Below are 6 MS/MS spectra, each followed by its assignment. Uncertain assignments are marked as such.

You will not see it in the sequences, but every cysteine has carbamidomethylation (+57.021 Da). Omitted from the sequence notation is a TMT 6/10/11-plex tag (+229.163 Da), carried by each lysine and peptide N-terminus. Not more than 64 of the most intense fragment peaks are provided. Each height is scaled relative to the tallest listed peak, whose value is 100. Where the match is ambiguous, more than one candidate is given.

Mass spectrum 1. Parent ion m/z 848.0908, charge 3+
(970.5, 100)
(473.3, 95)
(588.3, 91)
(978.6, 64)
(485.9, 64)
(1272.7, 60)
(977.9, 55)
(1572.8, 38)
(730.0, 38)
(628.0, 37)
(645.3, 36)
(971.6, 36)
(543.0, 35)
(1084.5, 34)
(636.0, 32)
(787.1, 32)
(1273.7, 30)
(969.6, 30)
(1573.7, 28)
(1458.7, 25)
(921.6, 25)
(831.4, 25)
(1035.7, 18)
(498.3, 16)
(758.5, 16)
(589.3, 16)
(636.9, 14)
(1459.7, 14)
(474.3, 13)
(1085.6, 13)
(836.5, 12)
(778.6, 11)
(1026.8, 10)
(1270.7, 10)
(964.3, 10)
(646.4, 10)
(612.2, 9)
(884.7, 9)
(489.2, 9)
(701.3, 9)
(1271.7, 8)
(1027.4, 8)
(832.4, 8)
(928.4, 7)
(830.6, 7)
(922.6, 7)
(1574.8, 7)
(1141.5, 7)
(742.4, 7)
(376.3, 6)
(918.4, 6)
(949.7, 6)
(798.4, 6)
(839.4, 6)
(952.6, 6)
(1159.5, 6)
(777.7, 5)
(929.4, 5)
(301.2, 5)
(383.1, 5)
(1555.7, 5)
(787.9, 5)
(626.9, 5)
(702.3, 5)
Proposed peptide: CVGVGESD(-18.01)GSIWNPDGIDPK
Probability: 40%
Alternative assignments: CVGVGESDGS(-18.01)IWNPDGIDPK 40%; CVGVGES(-18.01)DGSIWNPDGIDPK 10%
Positional isomers that this scan does not fully resolve.
Measured neutral mass: 2541.251 Da
Labelled peaks (top candidate):
(970.5, 100) [y7]
(473.3, 95) [y2]
(588.3, 91) [y3]
(978.6, 64) [unknown]
(485.9, 64) [y7++]
(1272.7, 60) [b11]
(977.9, 55) [b17++]
(1572.8, 38) [b13]
(730.0, 38) [b12++]
(628.0, 37) [b11-H2O++]
(645.3, 36) [b4]
(971.6, 36) [y7 isotope]
(543.0, 35) [y8++]
(1084.5, 34) [y8]
(636.0, 32) [y9++]
(787.1, 32) [b13++]
(1273.7, 30) [b11 isotope]
(969.6, 30) [unknown]
(1573.7, 28) [b13 isotope]
(1458.7, 25) [b12]
(921.6, 25) [b16++]
(831.4, 25) [b6]
(1035.7, 18) [b18++]
(498.3, 16) [unknown]
(758.5, 16) [y5]
(589.3, 16) [y3 isotope]
(636.9, 14) [unknown]
(1459.7, 14) [b12 isotope]
(474.3, 13) [y2 isotope]
(1085.6, 13) [y8 isotope]
(836.5, 12) [unknown]
(778.6, 11) [unknown]
(1026.8, 10) [unknown]
(1270.7, 10) [y9]
(964.3, 10) [unknown]
(646.4, 10) [b4 isotope]
(612.2, 9) [unknown]
(884.7, 9) [unknown]
(489.2, 9) [b2]
(701.3, 9) [y4]
(1271.7, 8) [y9 isotope]
(1027.4, 8) [y18++]
(832.4, 8) [b6 isotope]
(928.4, 7) [unknown]
(830.6, 7) [unknown]
(922.6, 7) [unknown]
(1574.8, 7) [unknown]
(1141.5, 7) [b10-H2O]
(742.4, 7) [unknown]
(376.3, 6) [y1]
(918.4, 6) [b7]
(949.7, 6) [y16++]
(798.4, 6) [unknown]
(839.4, 6) [unknown]
(952.6, 6) [y7-H2O]
(1159.5, 6) [b10]
(777.7, 5) [unknown]
(929.4, 5) [unknown]
(301.2, 5) [unknown]
(383.1, 5) [unknown]
(1555.7, 5) [b13-NH3]
(787.9, 5) [unknown]
(626.9, 5) [unknown]
(702.3, 5) [unknown]

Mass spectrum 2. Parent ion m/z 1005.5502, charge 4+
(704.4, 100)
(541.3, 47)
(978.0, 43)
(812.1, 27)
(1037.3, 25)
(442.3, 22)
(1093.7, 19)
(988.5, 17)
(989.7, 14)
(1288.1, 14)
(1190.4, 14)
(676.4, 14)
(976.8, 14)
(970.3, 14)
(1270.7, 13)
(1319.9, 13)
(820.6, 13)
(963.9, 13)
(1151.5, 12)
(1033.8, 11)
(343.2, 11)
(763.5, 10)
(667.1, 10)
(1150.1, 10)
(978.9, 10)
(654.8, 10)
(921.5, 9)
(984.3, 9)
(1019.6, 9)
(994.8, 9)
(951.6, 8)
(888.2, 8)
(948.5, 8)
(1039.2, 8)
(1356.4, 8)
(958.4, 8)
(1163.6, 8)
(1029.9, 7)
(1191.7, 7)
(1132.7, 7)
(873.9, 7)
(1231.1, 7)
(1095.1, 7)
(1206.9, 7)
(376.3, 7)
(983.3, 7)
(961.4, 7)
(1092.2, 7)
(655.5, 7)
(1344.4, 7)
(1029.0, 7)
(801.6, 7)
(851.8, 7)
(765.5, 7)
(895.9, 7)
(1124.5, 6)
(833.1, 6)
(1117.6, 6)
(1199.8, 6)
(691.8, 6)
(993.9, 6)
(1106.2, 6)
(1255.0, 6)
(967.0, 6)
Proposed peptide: DGSASGTTLLEALDCILPPTRPTDKPLRLPLQD
Probability: 90%
Modified residues: only the fixed ones
Calculated mass: 4018.1815 Da
Precursor mass error: -2.4 ppm
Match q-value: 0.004
Measured neutral mass: 4018.172 Da
Labelled peaks:
(704.4, 100) [b6]
(541.3, 47) [unknown]
(978.0, 43) [unknown]
(812.1, 27) [unknown]
(1037.3, 25) [y16++]
(442.3, 22) [unknown]
(1093.7, 19) [y17++ or b27+++]
(988.5, 17) [unknown]
(989.7, 14) [unknown]
(1288.1, 14) [y20++]
(1190.4, 14) [unknown]
(676.4, 14) [a6]
(976.8, 14) [unknown]
(970.3, 14) [unknown]
(1270.7, 13) [unknown]
(1319.9, 13) [unknown]
(820.6, 13) [y19+++]
(963.9, 13) [unknown]
(1151.5, 12) [unknown]
(1033.8, 11) [unknown]
(343.2, 11) [unknown]
(763.5, 10) [unknown]
(667.1, 10) [b12++]
(1150.1, 10) [y18++]
(978.9, 10) [unknown]
(654.8, 10) [y9++]
(921.5, 9) [unknown]
(984.3, 9) [unknown]
(1019.6, 9) [b9]
(994.8, 9) [unknown]
(951.6, 8) [y8]
(888.2, 8) [unknown]
(948.5, 8) [unknown]
(1039.2, 8) [unknown]
(1356.4, 8) [b24++]
(958.4, 8) [unknown]
(1163.6, 8) [unknown]
(1029.9, 7) [unknown]
(1191.7, 7) [unknown]
(1132.7, 7) [b10]
(873.9, 7) [unknown]
(1231.1, 7) [unknown]
(1095.1, 7) [unknown]
(1206.9, 7) [unknown]
(376.3, 7) [unknown]
(983.3, 7) [unknown]
(961.4, 7) [unknown]
(1092.2, 7) [unknown]
(655.5, 7) [unknown]
(1344.4, 7) [y21++]
(1029.0, 7) [unknown]
(801.6, 7) [unknown]
(851.8, 7) [unknown]
(765.5, 7) [unknown]
(895.9, 7) [unknown]
(1124.5, 6) [unknown]
(833.1, 6) [unknown]
(1117.6, 6) [unknown]
(1199.8, 6) [b21++]
(691.8, 6) [unknown]
(993.9, 6) [unknown]
(1106.2, 6) [unknown]
(1255.0, 6) [unknown]
(967.0, 6) [unknown]

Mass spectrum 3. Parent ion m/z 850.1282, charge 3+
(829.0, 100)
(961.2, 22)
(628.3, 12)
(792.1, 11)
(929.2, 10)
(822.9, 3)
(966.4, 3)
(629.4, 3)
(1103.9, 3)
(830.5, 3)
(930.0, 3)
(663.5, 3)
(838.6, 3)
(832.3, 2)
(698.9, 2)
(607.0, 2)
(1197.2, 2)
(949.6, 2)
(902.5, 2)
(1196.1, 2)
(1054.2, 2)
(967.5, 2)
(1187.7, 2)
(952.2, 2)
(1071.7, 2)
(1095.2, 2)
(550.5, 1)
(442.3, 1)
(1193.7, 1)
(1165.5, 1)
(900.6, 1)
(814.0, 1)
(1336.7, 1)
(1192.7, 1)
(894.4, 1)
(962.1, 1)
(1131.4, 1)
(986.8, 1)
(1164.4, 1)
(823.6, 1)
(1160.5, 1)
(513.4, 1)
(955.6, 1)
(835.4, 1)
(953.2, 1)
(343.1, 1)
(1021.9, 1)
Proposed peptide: IVAN(+0.98)GKGILAADESVGTM(+15.99)GNR
Probability: 98%
Modified residues: deamidation on N4 and oxidation on M18
Calculated mass: 2547.3732 Da
Precursor mass error: -4.1 ppm
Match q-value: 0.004
Measured neutral mass: 2547.363 Da
Labelled peaks:
(829.0, 100) [unknown]
(961.2, 22) [y17++]
(628.3, 12) [b4]
(792.1, 11) [b12++]
(929.2, 10) [unknown]
(822.9, 3) [unknown]
(966.4, 3) [y9]
(629.4, 3) [b4 isotope]
(1103.9, 3) [y20++]
(830.5, 3) [unknown]
(930.0, 3) [unknown]
(663.5, 3) [b9++]
(838.6, 3) [unknown]
(832.3, 2) [unknown]
(698.9, 2) [b10++]
(607.0, 2) [b8++]
(1197.2, 2) [unknown]
(949.6, 2) [unknown]
(902.5, 2) [unknown]
(1196.1, 2) [unknown]
(1054.2, 2) [unknown]
(967.5, 2) [y9 isotope]
(1187.7, 2) [unknown]
(952.2, 2) [unknown]
(1071.7, 2) [unknown]
(1095.2, 2) [unknown]
(550.5, 1) [unknown]
(442.3, 1) [unknown]
(1193.7, 1) [unknown]
(1165.5, 1) [unknown]
(900.6, 1) [unknown]
(814.0, 1) [unknown]
(1336.7, 1) [unknown]
(1192.7, 1) [unknown]
(894.4, 1) [unknown]
(962.1, 1) [unknown]
(1131.4, 1) [unknown]
(986.8, 1) [unknown]
(1164.4, 1) [unknown]
(823.6, 1) [unknown]
(1160.5, 1) [unknown]
(513.4, 1) [unknown]
(955.6, 1) [unknown]
(835.4, 1) [unknown]
(953.2, 1) [unknown]
(343.1, 1) [unknown]
(1021.9, 1) [unknown]

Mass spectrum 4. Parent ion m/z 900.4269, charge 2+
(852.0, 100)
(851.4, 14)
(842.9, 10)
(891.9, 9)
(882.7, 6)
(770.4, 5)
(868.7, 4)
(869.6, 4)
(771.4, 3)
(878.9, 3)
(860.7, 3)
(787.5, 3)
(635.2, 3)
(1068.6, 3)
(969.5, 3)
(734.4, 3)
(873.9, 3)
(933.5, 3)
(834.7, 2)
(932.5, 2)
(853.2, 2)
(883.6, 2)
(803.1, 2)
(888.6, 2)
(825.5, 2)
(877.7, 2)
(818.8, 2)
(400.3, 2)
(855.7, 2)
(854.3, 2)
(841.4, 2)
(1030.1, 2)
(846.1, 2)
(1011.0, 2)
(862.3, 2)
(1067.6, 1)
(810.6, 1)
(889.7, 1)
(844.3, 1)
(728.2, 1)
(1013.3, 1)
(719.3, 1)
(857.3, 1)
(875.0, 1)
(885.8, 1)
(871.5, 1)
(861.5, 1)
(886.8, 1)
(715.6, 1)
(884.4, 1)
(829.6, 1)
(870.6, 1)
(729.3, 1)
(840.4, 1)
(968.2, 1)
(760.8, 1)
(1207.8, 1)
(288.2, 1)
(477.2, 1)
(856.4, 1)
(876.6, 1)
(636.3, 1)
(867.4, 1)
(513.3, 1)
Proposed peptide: GILAADES(+79.97)VGTMGNR
Probability: 75%
Measured neutral mass: 1798.839 Da
Labelled peaks:
(852.0, 100) [unknown]
(851.4, 14) [p-H3PO4++]
(842.9, 10) [unknown]
(891.9, 9) [unknown]
(882.7, 6) [unknown]
(770.4, 5) [b6]
(868.7, 4) [unknown]
(869.6, 4) [unknown]
(771.4, 3) [unknown]
(878.9, 3) [unknown]
(860.7, 3) [unknown]
(787.5, 3) [unknown]
(635.2, 3) [y6]
(1068.6, 3) [unknown]
(969.5, 3) [unknown]
(734.4, 3) [y7]
(873.9, 3) [unknown]
(933.5, 3) [unknown]
(834.7, 2) [unknown]
(932.5, 2) [y9-H3PO4]
(853.2, 2) [unknown]
(883.6, 2) [unknown]
(803.1, 2) [unknown]
(888.6, 2) [unknown]
(825.5, 2) [unknown]
(877.7, 2) [unknown]
(818.8, 2) [unknown]
(400.3, 2) [unknown]
(855.7, 2) [unknown]
(854.3, 2) [unknown]
(841.4, 2) [unknown]
(1030.1, 2) [unknown]
(846.1, 2) [unknown]
(1011.0, 2) [unknown]
(862.3, 2) [unknown]
(1067.6, 1) [b9-H3PO4]
(810.6, 1) [unknown]
(889.7, 1) [unknown]
(844.3, 1) [unknown]
(728.2, 1) [unknown]
(1013.3, 1) [unknown]
(719.3, 1) [unknown]
(857.3, 1) [unknown]
(875.0, 1) [unknown]
(885.8, 1) [unknown]
(871.5, 1) [unknown]
(861.5, 1) [unknown]
(886.8, 1) [unknown]
(715.6, 1) [unknown]
(884.4, 1) [unknown]
(829.6, 1) [unknown]
(870.6, 1) [unknown]
(729.3, 1) [unknown]
(840.4, 1) [unknown]
(968.2, 1) [unknown]
(760.8, 1) [unknown]
(1207.8, 1) [unknown]
(288.2, 1) [unknown]
(477.2, 1) [unknown]
(856.4, 1) [unknown]
(876.6, 1) [unknown]
(636.3, 1) [y6 isotope]
(867.4, 1) [unknown]
(513.3, 1) [unknown]

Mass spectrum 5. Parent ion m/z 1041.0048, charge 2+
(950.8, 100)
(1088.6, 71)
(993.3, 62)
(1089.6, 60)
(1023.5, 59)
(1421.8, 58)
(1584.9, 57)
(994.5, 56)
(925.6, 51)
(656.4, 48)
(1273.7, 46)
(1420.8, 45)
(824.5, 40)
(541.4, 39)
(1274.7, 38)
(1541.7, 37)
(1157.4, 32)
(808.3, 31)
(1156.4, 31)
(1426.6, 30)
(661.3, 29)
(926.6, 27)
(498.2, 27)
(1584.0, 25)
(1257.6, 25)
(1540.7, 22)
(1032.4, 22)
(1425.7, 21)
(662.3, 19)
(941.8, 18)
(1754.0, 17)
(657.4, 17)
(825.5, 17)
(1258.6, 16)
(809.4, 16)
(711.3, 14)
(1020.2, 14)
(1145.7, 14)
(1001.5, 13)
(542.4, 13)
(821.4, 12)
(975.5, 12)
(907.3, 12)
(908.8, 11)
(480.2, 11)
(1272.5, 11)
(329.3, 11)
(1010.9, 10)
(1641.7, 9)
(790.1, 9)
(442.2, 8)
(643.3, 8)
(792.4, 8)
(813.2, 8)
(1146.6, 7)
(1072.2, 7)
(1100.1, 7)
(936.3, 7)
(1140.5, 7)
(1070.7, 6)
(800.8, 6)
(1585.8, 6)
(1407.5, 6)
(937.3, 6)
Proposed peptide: VLVDPATYGQFYGGDSY
Probability: 99%
Modified residues: only the fixed ones
Calculated mass: 2079.9992 Da
Precursor mass error: -2.0 ppm
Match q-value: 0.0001
Measured neutral mass: 2079.995 Da
Labelled peaks:
(950.8, 100) [unknown]
(1088.6, 71) [b8]
(993.3, 62) [y9]
(1089.6, 60) [b8 isotope]
(1023.5, 59) [unknown]
(1421.8, 58) [unknown]
(1584.9, 57) [unknown]
(994.5, 56) [unknown]
(925.6, 51) [b7]
(656.4, 48) [b4]
(1273.7, 46) [b10]
(1420.8, 45) [b11]
(824.5, 40) [b6]
(541.4, 39) [b3]
(1274.7, 38) [b10 isotope]
(1541.7, 37) [unknown]
(1157.4, 32) [unknown]
(808.3, 31) [y7]
(1156.4, 31) [y10]
(1426.6, 30) [unknown]
(661.3, 29) [y6]
(926.6, 27) [b7 isotope]
(498.2, 27) [y5]
(1584.0, 25) [b12]
(1257.6, 25) [y11]
(1540.7, 22) [y14]
(1032.4, 22) [unknown]
(1425.7, 21) [y13]
(662.3, 19) [unknown]
(941.8, 18) [unknown]
(1754.0, 17) [unknown]
(657.4, 17) [b4 isotope]
(825.5, 17) [b6 isotope]
(1258.6, 16) [y11 isotope]
(809.4, 16) [y7 isotope]
(711.3, 14) [unknown]
(1020.2, 14) [unknown]
(1145.7, 14) [b9]
(1001.5, 13) [unknown]
(542.4, 13) [b3 isotope]
(821.4, 12) [unknown]
(975.5, 12) [y9-H2O]
(907.3, 12) [unknown]
(908.8, 11) [unknown]
(480.2, 11) [y5-H2O]
(1272.5, 11) [unknown]
(329.3, 11) [b1]
(1010.9, 10) [unknown]
(1641.7, 9) [unknown]
(790.1, 9) [unknown]
(442.2, 8) [b2]
(643.3, 8) [y6-H2O]
(792.4, 8) [unknown]
(813.2, 8) [unknown]
(1146.6, 7) [b9 isotope]
(1072.2, 7) [unknown]
(1100.1, 7) [unknown]
(936.3, 7) [y8]
(1140.5, 7) [unknown]
(1070.7, 6) [b8-H2O]
(800.8, 6) [unknown]
(1585.8, 6) [unknown]
(1407.5, 6) [y13-H2O]
(937.3, 6) [unknown]

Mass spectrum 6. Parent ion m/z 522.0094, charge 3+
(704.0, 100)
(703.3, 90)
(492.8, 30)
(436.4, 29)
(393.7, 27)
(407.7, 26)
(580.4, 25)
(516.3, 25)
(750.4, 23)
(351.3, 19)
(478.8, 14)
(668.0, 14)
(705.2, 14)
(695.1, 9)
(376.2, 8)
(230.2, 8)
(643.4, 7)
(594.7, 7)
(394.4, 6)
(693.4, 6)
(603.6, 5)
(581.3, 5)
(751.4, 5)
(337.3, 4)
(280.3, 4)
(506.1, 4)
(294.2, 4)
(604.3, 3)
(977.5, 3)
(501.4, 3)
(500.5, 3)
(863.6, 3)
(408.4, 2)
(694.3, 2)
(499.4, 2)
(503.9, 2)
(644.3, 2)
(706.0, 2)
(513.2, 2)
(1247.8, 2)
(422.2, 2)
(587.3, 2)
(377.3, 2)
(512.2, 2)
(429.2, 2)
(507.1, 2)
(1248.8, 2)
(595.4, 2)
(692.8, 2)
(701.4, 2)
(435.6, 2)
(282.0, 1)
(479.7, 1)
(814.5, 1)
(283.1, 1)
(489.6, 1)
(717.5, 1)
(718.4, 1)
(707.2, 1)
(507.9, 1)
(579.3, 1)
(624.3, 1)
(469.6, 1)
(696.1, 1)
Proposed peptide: KNIGLGFK
Probability: 99%
Modified residues: only the fixed ones
Calculated mass: 1563.0117 Da
Precursor mass error: -3.4 ppm
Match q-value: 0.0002
Measured neutral mass: 1563.006 Da
Labelled peaks:
(704.0, 100) [unknown]
(703.3, 90) [unknown]
(492.8, 30) [b5++]
(436.4, 29) [b4++]
(393.7, 27) [unknown]
(407.7, 26) [b3++]
(580.4, 25) [y3]
(516.3, 25) [p-H2O+++]
(750.4, 23) [y5]
(351.3, 19) [b2++]
(478.8, 14) [unknown]
(668.0, 14) [unknown]
(705.2, 14) [unknown]
(695.1, 9) [unknown]
(376.2, 8) [y1]
(230.2, 8) [unknown]
(643.4, 7) [unknown]
(594.7, 7) [unknown]
(394.4, 6) [unknown]
(693.4, 6) [y4]
(603.6, 5) [unknown]
(581.3, 5) [y3 isotope]
(751.4, 5) [y5 isotope]
(337.3, 4) [unknown]
(280.3, 4) [unknown]
(506.1, 4) [unknown]
(294.2, 4) [b1++]
(604.3, 3) [unknown]
(977.5, 3) [y7]
(501.4, 3) [unknown]
(500.5, 3) [unknown]
(863.6, 3) [y6]
(408.4, 2) [unknown]
(694.3, 2) [y4 isotope]
(499.4, 2) [unknown]
(503.9, 2) [unknown]
(644.3, 2) [unknown]
(706.0, 2) [unknown]
(513.2, 2) [unknown]
(1247.8, 2) [unknown]
(422.2, 2) [unknown]
(587.3, 2) [unknown]
(377.3, 2) [y1 isotope]
(512.2, 2) [unknown]
(429.2, 2) [unknown]
(507.1, 2) [unknown]
(1248.8, 2) [unknown]
(595.4, 2) [unknown]
(692.8, 2) [unknown]
(701.4, 2) [unknown]
(435.6, 2) [unknown]
(282.0, 1) [unknown]
(479.7, 1) [unknown]
(814.5, 1) [unknown]
(283.1, 1) [unknown]
(489.6, 1) [unknown]
(717.5, 1) [unknown]
(718.4, 1) [unknown]
(707.2, 1) [unknown]
(507.9, 1) [unknown]
(579.3, 1) [unknown]
(624.3, 1) [unknown]
(469.6, 1) [unknown]
(696.1, 1) [unknown]

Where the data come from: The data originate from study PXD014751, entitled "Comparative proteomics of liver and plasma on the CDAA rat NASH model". Species: Rattus norvegicus. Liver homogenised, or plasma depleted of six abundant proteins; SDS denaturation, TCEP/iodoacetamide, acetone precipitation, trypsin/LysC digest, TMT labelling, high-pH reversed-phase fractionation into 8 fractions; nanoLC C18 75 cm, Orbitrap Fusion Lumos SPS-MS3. The sample: strain: Han Wistar (RjHan:WI); time: 12 weeks on diet; diet: CDAA and CSAA animals mixed in one TMT plex. Cleaved with trypsin. Peptides were fragmented with CID and the spectra were recorded on Orbitrap Fusion Lumos. Fragment m/z values are accurate only to about 0.5.